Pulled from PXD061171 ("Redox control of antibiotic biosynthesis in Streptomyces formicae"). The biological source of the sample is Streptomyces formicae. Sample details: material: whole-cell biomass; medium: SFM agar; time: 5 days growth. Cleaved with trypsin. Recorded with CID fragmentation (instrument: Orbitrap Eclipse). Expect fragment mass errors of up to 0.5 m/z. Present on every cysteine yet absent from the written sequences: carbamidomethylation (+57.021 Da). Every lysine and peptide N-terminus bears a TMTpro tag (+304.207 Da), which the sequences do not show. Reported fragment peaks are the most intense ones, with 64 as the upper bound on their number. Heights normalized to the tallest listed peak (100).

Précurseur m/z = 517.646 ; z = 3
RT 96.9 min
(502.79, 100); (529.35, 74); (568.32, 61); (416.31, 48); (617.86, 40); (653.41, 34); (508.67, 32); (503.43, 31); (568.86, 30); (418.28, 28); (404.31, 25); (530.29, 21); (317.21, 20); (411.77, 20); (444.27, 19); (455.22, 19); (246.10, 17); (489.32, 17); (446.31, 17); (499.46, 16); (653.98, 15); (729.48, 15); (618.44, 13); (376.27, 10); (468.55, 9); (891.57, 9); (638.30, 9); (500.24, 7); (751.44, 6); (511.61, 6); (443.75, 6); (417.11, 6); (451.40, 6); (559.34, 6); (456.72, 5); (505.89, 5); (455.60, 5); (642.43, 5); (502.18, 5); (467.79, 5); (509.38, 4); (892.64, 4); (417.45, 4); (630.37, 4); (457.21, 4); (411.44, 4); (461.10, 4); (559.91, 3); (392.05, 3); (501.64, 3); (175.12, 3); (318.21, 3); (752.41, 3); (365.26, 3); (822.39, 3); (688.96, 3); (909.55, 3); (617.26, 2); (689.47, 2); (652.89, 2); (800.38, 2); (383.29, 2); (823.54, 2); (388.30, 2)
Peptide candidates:
#1 EFGLASLIVAAR - secure
Chemical formula: C65[13C]7H120N16[15N]2O19
Theoretical neutral mass: 1549.9153 Da
Bonds covered: 9 of 11
Protein's organism: Streptomyces formicae
What each peak is:
y_1	175.12
y_2	246.10
y_3	317.21
y_7(2+)	365.26
b_4(2+)	376.27
b_5(2+)	411.77
y_4	416.31
y_4 13C	417.11
b_6-H2O(2+)	446.31
b_6(2+)	455.22
b_7-H2O(2+)	502.79
y_5	529.35
y_5 13C	530.29
b_8(2+)	568.32
b_9(2+)	617.86
b_3	638.30
y_6	642.43
b_10(2+)	653.41
b_11(2+)	688.96
y_7	729.48
b_4	751.44
b_4 13C	752.41
b_5	822.39
b_6-H2O	891.57
b_6-H2O 13C	892.64
b_6	909.55